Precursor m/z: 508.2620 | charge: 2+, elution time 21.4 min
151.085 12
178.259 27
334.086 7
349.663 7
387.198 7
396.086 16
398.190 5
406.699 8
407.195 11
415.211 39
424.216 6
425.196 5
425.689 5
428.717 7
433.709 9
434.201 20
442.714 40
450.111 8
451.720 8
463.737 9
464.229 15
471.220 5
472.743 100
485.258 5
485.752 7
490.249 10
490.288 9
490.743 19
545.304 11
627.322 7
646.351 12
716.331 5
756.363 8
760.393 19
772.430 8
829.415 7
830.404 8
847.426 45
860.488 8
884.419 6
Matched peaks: 545.304 [y(4)], 646.351 [y(5) +T], 760.393 [y(6) +N], 847.426 [y(7) +S], 424.216 [y(7)++], 471.220 [b(5)], 756.363 [b(7) +ER], 829.415 [y(7)-H2O], 830.404 [y(7)-NH3], 415.211 [y(7)-H2O++], 151.085 [b(2)-H2O], 387.198 [internal TER]
Proposed peptide: PASNTERLQ [0.95]
Formula: C41H70N14O16
Mass error: +0.0 ppm
Matched intensity: 32%
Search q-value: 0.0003
Protein's organism: Homo sapiens
Measured neutral mass: 1014.509 Da
Order not shown by the fragments: P1-A2, E6-R7, L8-Q9

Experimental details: organism=Homo sapiens. The sample: material: brain tumor tissue; clinical group: medulloblastoma; extract: HLA class I immunoprecipitation (W6/32). Keep in mind that nobody digested this sample with a protease before measuring it. Instrument: Orbitrap Fusion Lumos (fragmentation by CID).